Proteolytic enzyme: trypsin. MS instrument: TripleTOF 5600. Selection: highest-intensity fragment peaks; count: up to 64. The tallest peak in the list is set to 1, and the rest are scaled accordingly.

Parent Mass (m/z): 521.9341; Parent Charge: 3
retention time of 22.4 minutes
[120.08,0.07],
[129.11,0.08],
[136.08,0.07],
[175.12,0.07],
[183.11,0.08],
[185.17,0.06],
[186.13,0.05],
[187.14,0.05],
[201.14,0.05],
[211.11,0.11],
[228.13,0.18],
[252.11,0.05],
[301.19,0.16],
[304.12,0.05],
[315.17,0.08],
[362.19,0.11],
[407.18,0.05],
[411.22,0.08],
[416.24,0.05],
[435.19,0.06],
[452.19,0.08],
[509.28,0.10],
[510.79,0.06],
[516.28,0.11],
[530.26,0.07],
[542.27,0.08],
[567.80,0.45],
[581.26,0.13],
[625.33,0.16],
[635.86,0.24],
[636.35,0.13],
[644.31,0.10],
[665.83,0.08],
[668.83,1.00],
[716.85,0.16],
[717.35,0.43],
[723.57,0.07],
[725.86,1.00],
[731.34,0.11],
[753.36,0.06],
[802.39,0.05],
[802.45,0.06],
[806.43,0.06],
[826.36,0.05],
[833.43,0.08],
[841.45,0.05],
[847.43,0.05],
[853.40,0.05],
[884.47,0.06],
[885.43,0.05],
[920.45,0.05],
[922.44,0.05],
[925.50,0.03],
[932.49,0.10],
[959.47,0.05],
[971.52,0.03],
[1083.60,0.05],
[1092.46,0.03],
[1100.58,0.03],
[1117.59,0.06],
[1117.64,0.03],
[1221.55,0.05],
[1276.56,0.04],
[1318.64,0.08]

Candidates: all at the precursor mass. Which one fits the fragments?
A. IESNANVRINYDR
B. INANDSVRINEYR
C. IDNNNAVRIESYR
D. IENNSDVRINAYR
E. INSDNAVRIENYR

(E)
Matched b and y ions per candidate: 3 for A, 5 for B, 2 for C, 3 for D and 9 for E.

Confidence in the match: 99%
Fragment ions:
* 175.12 = y_1
* 581.26 = y_4
* 510.79 = y_8^2+
* 567.80 = y_9^2+
* 625.33 = y_10^2+
* 668.83 = y_11^2+
* 725.86 = y_12^2+
* 228.13 = b_2
* 315.17 = b_3
* 435.19 = y_3-NH3
* 833.43 = y_6-NH3
* 932.49 = y_7-NH3
* 1117.59 = y_9-NH3
* 1318.64 = y_11-H2O
* 716.85 = y_12-H2O^2+
* 717.35 = y_12-NH3^2+
* 211.11 = b_2-NH3
* 853.40 = b_8-NH3